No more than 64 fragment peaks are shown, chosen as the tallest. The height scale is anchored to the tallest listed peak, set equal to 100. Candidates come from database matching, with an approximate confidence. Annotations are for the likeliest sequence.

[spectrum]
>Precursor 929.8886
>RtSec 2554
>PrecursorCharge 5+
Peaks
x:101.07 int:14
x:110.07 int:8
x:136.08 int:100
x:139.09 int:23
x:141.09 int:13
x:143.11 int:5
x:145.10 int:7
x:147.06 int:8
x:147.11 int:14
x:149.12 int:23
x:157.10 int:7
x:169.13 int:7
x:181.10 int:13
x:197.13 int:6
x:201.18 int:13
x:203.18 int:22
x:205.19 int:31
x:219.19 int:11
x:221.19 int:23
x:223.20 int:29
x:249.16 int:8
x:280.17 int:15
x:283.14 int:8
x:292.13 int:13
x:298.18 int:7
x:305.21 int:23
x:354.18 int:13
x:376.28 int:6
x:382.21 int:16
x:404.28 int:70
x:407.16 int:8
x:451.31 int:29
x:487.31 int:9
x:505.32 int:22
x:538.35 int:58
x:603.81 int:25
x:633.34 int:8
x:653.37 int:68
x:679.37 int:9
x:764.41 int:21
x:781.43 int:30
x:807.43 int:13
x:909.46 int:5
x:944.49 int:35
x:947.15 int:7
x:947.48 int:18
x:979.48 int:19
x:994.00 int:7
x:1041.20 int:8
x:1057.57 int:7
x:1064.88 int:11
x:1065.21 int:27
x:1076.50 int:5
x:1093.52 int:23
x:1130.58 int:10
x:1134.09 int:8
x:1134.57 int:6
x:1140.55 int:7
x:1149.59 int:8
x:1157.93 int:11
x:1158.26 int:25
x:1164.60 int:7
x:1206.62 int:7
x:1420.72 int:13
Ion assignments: 451.31 -> y1 +K(itraq8); 538.35 -> y2 +S; 653.37 -> y3 +D; 781.43 -> y4 +Q; 944.49 -> y5 +Y; 1057.57 -> y6 +I; 404.28 -> b1 +(itraq8)-V; 505.32 -> b2 +T; 679.37 -> b3 +C(pam); 807.43 -> b4 +Q; 979.48 -> b6 +GD; 1093.52 -> b7 +N; 1206.62 -> b8 +L; 947.15 -> b19³⁺; 1041.20 -> b22³⁺ +PGQ; 1064.88 -> b23³⁺ +A; 764.41 -> y4-NH3; 382.21 -> y4-H2O²⁺; 487.31 -> b2-H2O; 1076.50 -> b7-NH3; 376.28 -> a1; 169.13 -> int(PV-CO); 197.13 -> int(PV); 283.14 -> int(PGQ); 292.13 -> int(YQ); 354.18 -> int(PGQA); 407.16 -> int(YQD); 101.07 -> imm Q; 110.07 -> imm H; 136.08 -> imm Y; 947.48 -> b19³⁺ 13C; 1065.21 -> b23³⁺ 13C
Peptide candidates:
* (itraq8)-VTC(pam)QGDNLGSSYVQWHQQK(itraq8)PGQAPVTVIYQDSK(itraq8): highly likely, 90%
Mods: an iTRAQ 8-plex tag on the N-terminus, propionamide on C3, an iTRAQ 8-plex tag on K19 and an iTRAQ 8-plex tag on K33
Chemical formula: C184[13C]21H322N55[15N]3O62S
Error: -2.1 ppm
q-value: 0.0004
Order not shown by the fragments: G5-D6, G9-K19, P20-Q22, P24-V27

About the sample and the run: This sample is of Capra hircus origin. Conditions of this sample: strain: Anhui white goat; material: ovary; itraq mix: prepubertal and pubertal ovaries. The proteins were cleaved with trypsin. The measurements were made on Q Exactive HF.